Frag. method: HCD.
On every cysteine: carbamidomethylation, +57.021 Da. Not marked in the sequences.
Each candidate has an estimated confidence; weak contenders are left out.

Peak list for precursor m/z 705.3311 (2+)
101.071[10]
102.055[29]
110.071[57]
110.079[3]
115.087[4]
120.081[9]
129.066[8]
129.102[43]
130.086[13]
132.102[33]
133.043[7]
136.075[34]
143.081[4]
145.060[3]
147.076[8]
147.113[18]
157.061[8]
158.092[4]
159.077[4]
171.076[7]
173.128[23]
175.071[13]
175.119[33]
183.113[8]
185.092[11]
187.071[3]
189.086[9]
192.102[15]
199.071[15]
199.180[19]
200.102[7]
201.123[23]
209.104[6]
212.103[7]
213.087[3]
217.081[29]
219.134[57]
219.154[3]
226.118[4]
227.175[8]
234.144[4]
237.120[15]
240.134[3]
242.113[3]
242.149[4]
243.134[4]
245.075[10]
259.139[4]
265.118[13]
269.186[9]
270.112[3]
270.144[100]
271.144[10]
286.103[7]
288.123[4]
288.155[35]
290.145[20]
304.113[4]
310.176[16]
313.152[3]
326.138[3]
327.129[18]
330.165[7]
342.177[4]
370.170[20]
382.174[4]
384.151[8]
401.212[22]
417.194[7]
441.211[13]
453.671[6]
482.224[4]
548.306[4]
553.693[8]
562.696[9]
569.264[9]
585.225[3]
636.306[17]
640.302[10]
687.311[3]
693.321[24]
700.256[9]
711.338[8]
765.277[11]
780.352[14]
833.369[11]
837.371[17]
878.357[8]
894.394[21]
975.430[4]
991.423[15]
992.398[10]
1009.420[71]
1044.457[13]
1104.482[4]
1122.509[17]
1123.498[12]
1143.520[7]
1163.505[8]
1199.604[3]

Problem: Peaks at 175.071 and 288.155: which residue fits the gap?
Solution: The spacing comes out at 113.084. That corresponds to leucine or isoleucine (L/I), residue mass 113.084.

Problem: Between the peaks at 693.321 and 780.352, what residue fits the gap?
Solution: The separation is 87.031, consistent with serine (S) at residue mass 87.032.

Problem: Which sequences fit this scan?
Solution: SSLLN(+0.98)GGSGPGGDYK
Conf.: 99%

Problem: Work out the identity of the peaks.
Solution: 129.102 y1-H2O | 130.086 y1-NH3 | 136.075 imm Y | 147.076 a2 | 147.113 y1 | 157.061 b2-H2O | 175.071 b2 | 212.103 int GPG | 242.113 int SGP | 270.144 b3-H2O | 288.155 b3 | 310.176 y2 | 327.129 int PGGD | 482.224 y4 | 693.321 y7 | 780.352 y8 | 837.371 y9 | 894.394 y10 | 992.398 y11-NH3 | 1009.420 y11 | 1122.509 y12